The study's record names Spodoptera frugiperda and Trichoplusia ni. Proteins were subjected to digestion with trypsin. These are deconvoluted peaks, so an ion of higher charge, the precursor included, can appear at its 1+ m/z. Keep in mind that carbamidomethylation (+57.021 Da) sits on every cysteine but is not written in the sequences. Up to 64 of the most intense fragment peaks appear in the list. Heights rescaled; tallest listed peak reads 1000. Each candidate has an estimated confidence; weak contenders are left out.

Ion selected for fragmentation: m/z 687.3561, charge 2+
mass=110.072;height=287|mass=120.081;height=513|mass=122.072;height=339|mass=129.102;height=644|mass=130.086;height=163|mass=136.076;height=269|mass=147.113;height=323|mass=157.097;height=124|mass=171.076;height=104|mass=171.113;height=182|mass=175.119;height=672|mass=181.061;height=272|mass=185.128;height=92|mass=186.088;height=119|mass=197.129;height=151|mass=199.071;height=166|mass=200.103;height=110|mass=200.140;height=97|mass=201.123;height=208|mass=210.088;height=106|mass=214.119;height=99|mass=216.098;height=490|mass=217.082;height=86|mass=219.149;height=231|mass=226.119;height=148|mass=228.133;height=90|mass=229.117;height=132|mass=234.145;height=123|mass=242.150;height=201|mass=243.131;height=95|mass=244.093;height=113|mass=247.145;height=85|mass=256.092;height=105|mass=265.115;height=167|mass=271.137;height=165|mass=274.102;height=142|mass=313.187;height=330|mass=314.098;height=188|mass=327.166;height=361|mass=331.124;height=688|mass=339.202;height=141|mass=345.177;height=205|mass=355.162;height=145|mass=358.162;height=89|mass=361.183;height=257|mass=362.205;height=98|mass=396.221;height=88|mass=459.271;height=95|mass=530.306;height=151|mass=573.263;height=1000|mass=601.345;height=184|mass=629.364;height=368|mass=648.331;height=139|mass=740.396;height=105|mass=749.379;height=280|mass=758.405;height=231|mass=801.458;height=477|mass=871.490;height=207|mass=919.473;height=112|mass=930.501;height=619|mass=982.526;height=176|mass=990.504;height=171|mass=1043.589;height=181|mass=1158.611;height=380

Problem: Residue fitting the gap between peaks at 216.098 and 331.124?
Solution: Spacing 115.026 -> aspartate (D), residue mass 115.027.

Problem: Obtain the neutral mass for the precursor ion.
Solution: 1372.698 Da = 2 × (m/z − 1.00728).

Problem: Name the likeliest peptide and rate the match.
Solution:
  SQDIEISAAAVNR [0.99]

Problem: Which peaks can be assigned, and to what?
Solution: [(175.119, "y1"), (199.071, "b2-NH3"), (214.119, "internal AAA"), (216.098, "b2"), (242.150, "internal AAV"), (313.187, "internal AAAV"), (314.098, "b3-NH3"), (331.124, "b3"), (358.162, "internal DIE"), (459.271, "y4"), (530.306, "y5"), (601.345, "y6"), (801.458, "y8"), (930.501, "y9"), (1043.589, "y10"), (1158.611, "y11")]

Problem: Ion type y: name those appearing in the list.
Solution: y1, y4, y5, y6, y8, y9, y10 and y11.

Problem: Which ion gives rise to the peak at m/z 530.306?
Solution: The ion at m/z 530.306 is y5, corresponding to the last 5 residues (AAVNR), charge 1+.

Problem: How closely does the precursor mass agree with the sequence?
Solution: Taking 687.3546 as the calculated m/z, the error equals +2.2 ppm.